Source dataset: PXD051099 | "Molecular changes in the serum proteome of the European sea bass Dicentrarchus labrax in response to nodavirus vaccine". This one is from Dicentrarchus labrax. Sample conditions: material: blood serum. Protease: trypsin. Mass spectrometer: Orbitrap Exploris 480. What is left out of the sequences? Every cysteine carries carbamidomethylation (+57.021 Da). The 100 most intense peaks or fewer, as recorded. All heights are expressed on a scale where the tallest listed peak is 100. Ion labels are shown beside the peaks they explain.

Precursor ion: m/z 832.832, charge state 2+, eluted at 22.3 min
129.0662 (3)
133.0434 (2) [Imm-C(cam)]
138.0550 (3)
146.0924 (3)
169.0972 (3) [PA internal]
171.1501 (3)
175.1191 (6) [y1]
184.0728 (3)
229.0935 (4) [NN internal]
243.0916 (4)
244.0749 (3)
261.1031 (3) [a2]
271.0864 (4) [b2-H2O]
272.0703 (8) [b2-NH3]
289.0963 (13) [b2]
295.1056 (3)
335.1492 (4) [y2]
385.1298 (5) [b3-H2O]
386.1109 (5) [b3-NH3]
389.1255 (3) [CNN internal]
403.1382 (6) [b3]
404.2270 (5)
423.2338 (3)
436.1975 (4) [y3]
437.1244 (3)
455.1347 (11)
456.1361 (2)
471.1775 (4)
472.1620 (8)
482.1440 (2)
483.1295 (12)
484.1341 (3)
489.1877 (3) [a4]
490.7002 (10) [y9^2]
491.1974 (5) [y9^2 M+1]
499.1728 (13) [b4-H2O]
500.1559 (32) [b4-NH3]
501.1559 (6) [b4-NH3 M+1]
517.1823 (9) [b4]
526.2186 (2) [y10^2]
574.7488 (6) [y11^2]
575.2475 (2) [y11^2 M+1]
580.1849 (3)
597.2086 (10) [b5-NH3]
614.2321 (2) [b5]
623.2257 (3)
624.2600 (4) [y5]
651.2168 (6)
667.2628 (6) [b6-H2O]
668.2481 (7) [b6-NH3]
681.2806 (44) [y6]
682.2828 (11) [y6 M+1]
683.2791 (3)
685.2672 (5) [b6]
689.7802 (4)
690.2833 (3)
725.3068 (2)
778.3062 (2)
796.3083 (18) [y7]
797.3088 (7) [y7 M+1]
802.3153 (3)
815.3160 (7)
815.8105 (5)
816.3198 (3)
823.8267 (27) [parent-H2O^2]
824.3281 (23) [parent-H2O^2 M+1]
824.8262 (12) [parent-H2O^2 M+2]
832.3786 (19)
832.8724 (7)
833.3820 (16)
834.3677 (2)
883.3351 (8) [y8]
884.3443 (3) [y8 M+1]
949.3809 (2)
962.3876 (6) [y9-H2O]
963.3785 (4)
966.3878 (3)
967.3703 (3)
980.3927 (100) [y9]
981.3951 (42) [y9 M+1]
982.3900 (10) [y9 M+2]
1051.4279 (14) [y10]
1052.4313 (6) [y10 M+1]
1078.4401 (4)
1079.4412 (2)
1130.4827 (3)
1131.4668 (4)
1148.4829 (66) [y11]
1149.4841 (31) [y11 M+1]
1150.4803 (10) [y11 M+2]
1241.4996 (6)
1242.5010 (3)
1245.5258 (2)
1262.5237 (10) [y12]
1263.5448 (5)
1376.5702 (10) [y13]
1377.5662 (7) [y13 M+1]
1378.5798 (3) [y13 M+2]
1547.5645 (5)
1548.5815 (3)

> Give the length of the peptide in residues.
Number of residues: 15.

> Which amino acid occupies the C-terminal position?
That is arginine (R).

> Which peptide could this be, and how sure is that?
  QCNNPAPSN[+0.9840]GGMTCR (secure, 99%)

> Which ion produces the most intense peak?
Ion: y9. m/z: 980.3927. Corresponds to the last 9 residues (PSNGGMTCR), charge 1+.